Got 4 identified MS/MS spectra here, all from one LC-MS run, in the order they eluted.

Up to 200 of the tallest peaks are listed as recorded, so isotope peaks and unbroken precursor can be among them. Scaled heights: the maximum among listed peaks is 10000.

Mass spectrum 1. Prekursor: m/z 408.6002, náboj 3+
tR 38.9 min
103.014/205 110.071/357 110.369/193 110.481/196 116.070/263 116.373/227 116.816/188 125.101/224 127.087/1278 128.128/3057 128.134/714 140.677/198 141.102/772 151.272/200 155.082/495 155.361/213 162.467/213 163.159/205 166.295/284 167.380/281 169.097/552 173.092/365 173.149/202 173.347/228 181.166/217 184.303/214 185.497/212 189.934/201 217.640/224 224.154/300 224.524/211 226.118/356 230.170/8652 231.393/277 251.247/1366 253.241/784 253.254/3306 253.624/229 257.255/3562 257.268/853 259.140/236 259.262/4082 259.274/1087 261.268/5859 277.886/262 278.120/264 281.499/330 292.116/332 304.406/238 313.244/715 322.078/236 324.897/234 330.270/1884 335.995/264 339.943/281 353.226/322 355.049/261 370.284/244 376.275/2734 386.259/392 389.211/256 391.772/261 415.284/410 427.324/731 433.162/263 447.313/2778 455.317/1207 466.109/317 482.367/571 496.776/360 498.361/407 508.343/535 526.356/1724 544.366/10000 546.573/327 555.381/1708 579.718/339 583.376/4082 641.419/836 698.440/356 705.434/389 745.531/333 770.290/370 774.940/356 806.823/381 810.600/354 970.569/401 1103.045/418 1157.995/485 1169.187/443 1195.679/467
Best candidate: K[+229.1629]PAGPPAK[+229.1629]
Confidence: strong
Mods: a TMT 6/10/11-plex tag on K1 and a TMT 6/10/11-plex tag on K8; Calculated mass: 1222.7803 Da; Taxon: Mytilus galloprovincialis; Order not shown by the fragments: K1-P2
Peak identities:
* 128.13 = reporter ion
* 128.13 = reporter ion
* 226.12 = int(PAG)
* 230.17 = whole tag
* 330.27 = a1
* 376.28 = y1
* 427.32 = a2
* 447.31 = y2
* 455.32 = b2
* 498.36 = a3
* 508.34 = b3-H2O
* 526.36 = b3
* 544.37 = y3
* 555.38 = a4
* 583.38 = b4
* 641.42 = y4
* 698.44 = y5

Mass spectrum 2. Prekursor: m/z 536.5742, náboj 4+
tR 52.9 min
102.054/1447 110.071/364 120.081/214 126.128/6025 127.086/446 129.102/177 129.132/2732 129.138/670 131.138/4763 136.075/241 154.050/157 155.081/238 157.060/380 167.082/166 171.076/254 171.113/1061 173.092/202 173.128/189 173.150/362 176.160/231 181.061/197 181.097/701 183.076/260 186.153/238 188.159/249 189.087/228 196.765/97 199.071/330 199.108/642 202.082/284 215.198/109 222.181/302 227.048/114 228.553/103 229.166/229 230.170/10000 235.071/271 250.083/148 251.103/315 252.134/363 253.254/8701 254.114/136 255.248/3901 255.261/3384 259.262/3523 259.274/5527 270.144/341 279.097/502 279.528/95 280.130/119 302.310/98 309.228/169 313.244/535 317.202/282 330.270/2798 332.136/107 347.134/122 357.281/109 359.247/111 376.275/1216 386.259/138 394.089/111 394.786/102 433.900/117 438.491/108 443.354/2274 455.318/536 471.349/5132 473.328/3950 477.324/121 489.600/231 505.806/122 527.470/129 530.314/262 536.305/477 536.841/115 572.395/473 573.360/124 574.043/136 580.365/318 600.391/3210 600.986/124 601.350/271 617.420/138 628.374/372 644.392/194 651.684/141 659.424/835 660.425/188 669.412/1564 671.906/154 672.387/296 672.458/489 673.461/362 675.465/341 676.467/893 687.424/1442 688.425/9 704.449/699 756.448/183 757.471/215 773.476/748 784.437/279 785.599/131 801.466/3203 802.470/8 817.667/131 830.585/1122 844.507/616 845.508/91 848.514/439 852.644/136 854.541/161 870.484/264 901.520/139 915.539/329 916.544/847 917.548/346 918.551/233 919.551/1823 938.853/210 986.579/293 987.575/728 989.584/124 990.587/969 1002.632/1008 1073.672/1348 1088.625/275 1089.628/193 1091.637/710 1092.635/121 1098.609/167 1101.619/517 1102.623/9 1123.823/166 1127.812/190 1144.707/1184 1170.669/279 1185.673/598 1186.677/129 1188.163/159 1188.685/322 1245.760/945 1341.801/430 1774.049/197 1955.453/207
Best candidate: K[+229.1629]IESNPTAAGDK[+229.1629]PK[+229.1629]
Confidence: strong
Other contenders: [+229.1629]-KIESNPTAAGDK[+229.1629]PK[+229.1629], very weak
Mods: a TMT 6/10/11-plex tag on K1, a TMT 6/10/11-plex tag on K12 and a TMT 6/10/11-plex tag on K14; Calculated mass: 2142.2617 Da; Taxon: Mytilus galloprovincialis; Order not shown by the fragments: K1-I2, G10-D11
Peak identities (top candidate):
* 102.05 = imm E
* 126.13 = reporter ion
* 129.13 = reporter ion
* 129.14 = reporter ion
* 131.14 = reporter ion
* 230.17 = whole tag
* 252.13 = int(PTA-H2O)
* 270.14 = int(PTA)
* 330.27 = a1
* 359.25 = y1-NH3
* 376.28 = y1
* 443.35 = a2
* 455.32 = y2-H2O
* 471.35 = b2
* 473.33 = y2
* 530.31 = int(GDK[+229.1629])
* 572.40 = a3
* 600.39 = b3
* 601.35 = int(AGDK[+229.1629])
* 659.42 = a4
* 660.43 = a4 13C
* 669.41 = b4-H2O
* 671.91 = y9 2+
* 687.42 = b4
* 688.43 = b4 13C
* 773.48 = a5
* 784.44 = b5-NH3
* 801.47 = b5
* 802.47 = b5 13C
* 830.59 = y3
* 1002.63 = y5
* 1073.67 = y6
* 1144.71 = y7
* 1245.76 = y8

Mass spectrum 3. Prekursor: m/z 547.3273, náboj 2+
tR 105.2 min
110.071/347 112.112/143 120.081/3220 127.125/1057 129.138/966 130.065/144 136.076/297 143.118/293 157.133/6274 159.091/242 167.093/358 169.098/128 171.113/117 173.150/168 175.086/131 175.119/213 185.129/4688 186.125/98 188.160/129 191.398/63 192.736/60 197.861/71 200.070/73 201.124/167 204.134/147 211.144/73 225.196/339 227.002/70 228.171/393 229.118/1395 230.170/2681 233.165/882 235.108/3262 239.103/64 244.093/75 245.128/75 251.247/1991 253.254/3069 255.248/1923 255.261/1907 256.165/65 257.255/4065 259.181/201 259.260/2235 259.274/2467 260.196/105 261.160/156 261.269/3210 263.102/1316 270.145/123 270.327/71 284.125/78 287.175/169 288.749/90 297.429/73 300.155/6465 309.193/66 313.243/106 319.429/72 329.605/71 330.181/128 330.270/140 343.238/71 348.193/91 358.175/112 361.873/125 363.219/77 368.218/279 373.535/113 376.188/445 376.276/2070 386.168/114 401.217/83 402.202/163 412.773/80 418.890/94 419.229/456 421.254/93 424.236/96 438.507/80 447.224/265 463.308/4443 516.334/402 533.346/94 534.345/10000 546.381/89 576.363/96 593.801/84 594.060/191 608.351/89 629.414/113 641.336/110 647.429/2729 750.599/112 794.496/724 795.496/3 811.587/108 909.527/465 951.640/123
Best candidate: ALDFIASK[+229.1629]
Confidence: very strong
Mods: a TMT 6/10/11-plex tag on K8; Calculated mass: 1092.6382 Da; Taxon: Mytilus galloprovincialis; Order not shown by the fragments: A1-L2
Peak identities:
* 120.08 = imm F
* 127.13 = reporter ion
* 129.14 = reporter ion
* 157.13 = a2
* 185.13 = b2
* 201.12 = int(LD-CO)
* 229.12 = int(LD)
* 230.17 = whole tag
* 233.17 = int(FI-CO)
* 235.11 = int(DF-CO)
* 261.16 = int(FI)
* 263.10 = int(DF)
* 300.16 = b3
* 376.19 = int(LDF)
* 376.28 = y1
* 419.23 = a4
* 447.22 = b4
* 463.31 = y2
* 516.33 = y3-H2O
* 534.35 = y3
* 629.41 = y4-H2O
* 647.43 = y4
* 794.50 = y5
* 795.50 = y5 13C
* 909.53 = y6

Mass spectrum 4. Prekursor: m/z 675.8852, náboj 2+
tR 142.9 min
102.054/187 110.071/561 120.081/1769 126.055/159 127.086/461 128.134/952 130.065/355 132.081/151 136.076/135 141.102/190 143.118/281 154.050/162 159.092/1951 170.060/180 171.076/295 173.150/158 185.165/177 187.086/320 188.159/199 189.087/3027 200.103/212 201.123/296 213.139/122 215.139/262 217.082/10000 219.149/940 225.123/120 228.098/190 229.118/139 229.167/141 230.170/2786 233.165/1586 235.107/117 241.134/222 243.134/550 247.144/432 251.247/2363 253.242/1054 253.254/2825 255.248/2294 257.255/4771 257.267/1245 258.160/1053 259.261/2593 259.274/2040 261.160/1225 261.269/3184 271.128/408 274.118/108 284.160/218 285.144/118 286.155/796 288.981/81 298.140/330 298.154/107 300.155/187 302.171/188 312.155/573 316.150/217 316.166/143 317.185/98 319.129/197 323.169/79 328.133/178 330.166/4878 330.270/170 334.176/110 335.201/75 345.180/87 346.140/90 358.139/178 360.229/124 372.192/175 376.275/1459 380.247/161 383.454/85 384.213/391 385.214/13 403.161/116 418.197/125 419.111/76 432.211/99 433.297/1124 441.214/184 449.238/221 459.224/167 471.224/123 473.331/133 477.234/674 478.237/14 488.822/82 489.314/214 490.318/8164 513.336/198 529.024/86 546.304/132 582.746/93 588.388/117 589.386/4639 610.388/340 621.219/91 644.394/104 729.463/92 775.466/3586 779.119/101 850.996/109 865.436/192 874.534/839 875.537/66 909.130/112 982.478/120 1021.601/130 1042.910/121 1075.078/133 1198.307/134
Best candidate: SELFVWVGGK[+229.1629]
Confidence: very strong
Mods: a TMT 6/10/11-plex tag on K10; Calculated mass: 1349.7546 Da; Taxon: Mytilus galloprovincialis; Order not shown by the fragments: S1-E2
Peak identities:
* 102.05 = imm E
* 120.08 = imm F
* 128.13 = reporter ion
* 159.09 = imm W
* 189.09 = a2
* 215.14 = int(EL-CO)
* 217.08 = b2
* 219.15 = int(FV-CO)
* 225.12 = int(EL-H2O)
* 230.17 = whole tag
* 233.17 = int(LF-CO)
* 243.13 = int(EL)
* 247.14 = int(FV)
* 258.16 = int(VW-CO)
* 261.16 = int(LF)
* 286.16 = int(VW)
* 302.17 = a3
* 312.16 = b3-H2O
* 330.17 = b3
* 360.23 = int(LFV)
* 376.28 = y1
* 433.30 = y2
* 449.24 = a4
* 459.22 = b4-H2O
* 477.23 = b4
* 478.24 = b4 13C
* 490.32 = y3
* 546.30 = int(LFVW)
* 589.39 = y4
* 775.47 = y5
* 874.53 = y6
* 875.54 = y6 13C
* 1021.60 = y7

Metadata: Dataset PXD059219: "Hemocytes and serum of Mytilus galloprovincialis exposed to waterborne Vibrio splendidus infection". Material from Mytilus galloprovincialis was analysed. Conditions of this sample: run type: fraction series; material: hemocytes; tmt mix: 5 control and 5 Vibrio splendidus infected pools; fraction: high pH fraction 5. Enzyme used for proteolysis: trypsin. The instrument used was LTQ Orbitrap Elite.